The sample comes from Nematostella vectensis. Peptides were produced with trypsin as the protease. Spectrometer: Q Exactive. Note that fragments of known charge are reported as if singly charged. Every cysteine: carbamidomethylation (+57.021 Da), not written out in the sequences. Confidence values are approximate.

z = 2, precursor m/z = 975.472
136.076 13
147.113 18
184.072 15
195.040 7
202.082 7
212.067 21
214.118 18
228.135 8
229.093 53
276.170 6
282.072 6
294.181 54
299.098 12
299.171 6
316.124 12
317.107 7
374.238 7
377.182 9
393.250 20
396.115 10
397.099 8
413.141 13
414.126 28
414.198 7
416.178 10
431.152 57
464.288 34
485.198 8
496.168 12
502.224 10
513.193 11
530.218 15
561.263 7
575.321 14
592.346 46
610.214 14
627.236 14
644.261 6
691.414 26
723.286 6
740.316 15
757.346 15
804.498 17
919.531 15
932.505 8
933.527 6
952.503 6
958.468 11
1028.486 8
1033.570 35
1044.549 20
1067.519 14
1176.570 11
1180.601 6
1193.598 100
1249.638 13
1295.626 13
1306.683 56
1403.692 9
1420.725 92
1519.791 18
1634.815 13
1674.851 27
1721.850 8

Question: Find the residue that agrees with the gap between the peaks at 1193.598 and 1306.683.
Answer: They sit 113.085 apart, and that matches leucine or isoleucine (L/I) (residue mass 113.084).

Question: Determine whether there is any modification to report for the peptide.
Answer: Negative.

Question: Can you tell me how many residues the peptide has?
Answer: Its length is 17 residues.

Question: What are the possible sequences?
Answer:
1) NNSDVNLCNDLVQAVFK | 99%

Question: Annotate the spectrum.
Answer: 1193.598 = y10, 1420.725 = y12, 431.152 = b4, 1306.683 = y11, 294.181 = y2, 229.093 = b2, 592.346 = y5, 1033.570 = y9, 464.288 = y4, 414.126 = b4-17, 691.414 = y6, 212.067 = b2-17, 393.250 = y3, 214.118 = internal VN, 1519.791 = y13, 147.113 = y1, 804.498 = y7, 740.316 = b7-17, 184.072 = internal NS-18, 919.531 = y8, 757.346 = b7, 530.218 = b5, 575.321 = y5-17, 627.236 = b6-17, 413.141 = b4-18, 1634.815 = y14, 316.124 = b3, 299.098 = b3-17, 513.193 = b5-17, 1176.570 = y10-17, 416.178 = internal NSDV, 502.224 = a5, 1403.692 = y12-17, 1721.850 = y15, 228.135 = internal NL, 202.082 = internal NS, 317.107 = internal NSD, 299.171 = internal VQA, 276.170 = y2-18, 644.261 = b6

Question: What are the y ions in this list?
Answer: y1, y2, y3, y4, y5, y6, y7, y8, y9, y10, y11, y12, y13, y14 and y15.

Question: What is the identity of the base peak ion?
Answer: Ion: y10. m/z: 1193.598. Corresponds to the last 10 residues (CNDLVQAVFK), charge 1+.